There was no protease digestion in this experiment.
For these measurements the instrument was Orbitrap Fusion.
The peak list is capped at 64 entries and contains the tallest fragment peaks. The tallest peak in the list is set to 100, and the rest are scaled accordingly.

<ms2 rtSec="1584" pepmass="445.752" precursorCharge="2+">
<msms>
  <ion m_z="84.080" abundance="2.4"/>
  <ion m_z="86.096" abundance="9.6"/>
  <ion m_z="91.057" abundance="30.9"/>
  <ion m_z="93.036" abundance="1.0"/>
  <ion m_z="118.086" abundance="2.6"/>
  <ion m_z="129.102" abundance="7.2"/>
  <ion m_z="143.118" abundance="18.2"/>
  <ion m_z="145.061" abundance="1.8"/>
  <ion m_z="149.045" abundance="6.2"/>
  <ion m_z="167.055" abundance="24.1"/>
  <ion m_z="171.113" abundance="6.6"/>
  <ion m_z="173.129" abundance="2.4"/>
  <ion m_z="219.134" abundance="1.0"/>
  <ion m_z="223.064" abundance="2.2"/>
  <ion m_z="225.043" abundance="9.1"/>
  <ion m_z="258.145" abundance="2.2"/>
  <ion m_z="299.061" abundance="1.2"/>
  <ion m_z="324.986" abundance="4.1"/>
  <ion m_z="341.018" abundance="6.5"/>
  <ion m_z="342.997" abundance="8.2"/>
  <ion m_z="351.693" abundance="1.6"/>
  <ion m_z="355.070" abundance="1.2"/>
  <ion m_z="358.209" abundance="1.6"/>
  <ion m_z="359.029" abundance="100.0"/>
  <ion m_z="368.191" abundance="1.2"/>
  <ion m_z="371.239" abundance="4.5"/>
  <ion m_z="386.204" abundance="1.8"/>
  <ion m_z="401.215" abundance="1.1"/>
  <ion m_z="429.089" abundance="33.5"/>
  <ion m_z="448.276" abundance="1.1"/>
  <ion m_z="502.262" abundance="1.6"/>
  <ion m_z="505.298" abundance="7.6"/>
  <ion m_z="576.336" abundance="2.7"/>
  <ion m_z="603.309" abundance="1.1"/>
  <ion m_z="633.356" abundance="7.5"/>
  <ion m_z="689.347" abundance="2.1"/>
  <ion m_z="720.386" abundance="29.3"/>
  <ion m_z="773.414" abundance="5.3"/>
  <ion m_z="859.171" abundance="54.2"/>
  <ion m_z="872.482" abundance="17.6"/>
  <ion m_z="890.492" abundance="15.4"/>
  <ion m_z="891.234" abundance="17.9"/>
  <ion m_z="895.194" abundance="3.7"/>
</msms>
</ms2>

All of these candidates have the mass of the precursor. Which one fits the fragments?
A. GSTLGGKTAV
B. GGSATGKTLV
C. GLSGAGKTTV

Option C. b and y ions that find a matching peak: 4 for A, 2 for B and 11 for C.

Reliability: 0.99
Annotated peaks: 84.08 is immonium K-17, 86.10 is immonium L/I, 118.09 is y1, 143.12 is a2, 171.11 is b2, 219.13 is y2, 258.15 is b3, 351.69 is y8-18^2+, 358.21 is a5, 368.19 is b5-18, 386.20 is b5, 448.28 is y4, 505.30 is y5, 576.34 is y6, 633.36 is y7, 720.39 is y8, 773.41 is b9, 890.49 is parent